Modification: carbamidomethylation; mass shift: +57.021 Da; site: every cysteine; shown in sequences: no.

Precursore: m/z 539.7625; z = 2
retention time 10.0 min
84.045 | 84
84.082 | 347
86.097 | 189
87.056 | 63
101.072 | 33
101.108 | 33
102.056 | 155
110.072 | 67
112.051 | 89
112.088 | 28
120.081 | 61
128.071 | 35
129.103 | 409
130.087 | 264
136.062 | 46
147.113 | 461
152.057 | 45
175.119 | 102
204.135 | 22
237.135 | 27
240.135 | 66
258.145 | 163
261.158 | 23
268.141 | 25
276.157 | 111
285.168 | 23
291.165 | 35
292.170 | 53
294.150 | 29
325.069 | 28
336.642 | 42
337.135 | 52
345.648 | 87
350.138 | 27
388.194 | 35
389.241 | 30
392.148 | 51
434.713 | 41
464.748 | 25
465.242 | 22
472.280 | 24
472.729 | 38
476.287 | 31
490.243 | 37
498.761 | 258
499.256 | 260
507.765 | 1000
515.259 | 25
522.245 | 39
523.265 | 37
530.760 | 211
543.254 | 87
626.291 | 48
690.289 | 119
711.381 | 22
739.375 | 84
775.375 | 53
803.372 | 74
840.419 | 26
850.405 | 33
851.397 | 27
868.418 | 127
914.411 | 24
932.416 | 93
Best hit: QREEM(ox)LEK
How sure: very strong
Formula: C43H75N13O17S; Theoretical neutral mass: 1077.5125 Da; Mass error: -1.9 ppm; Bonds covered: 5 of 7; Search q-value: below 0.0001; Protein's organism: Homo sapiens; Measured neutral mass: 1077.510 Da
Peak annotations: immonium E-H2O at 84.045, immonium K-NH3 at 84.082, immonium L/I at 86.097, a1 at 101.072, immonium K at 101.108, immonium E at 102.056, immonium R-NH3 at 112.088, y1-H2O at 129.103, y1-NH3 at 130.087, y1 at 147.113, y2-H2O at 258.145, b2-NH3 at 268.141, y2 at 276.157, b2 at 285.168, b5-H2O^2 at 336.642, b5-NH3^2 at 337.135, b5^2 at 345.648, y3 at 389.241, y4-CH4SO at 472.280, parent-CH4SO^2 at 507.765, a4 at 515.259, parent-H2O^2 at 530.760, b4 at 543.254, b5-CH4SO at 626.291, b5 at 690.289, b6-CH4SO at 739.375, a6 at 775.375, b6 at 803.372, b7-CH4SO at 868.418, b7-H2O at 914.411, b7 at 932.416

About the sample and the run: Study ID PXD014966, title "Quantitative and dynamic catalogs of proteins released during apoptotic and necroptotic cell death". The sample is from Homo sapiens. Proteins were digested with trypsin. Note that fragmentation was by HCD.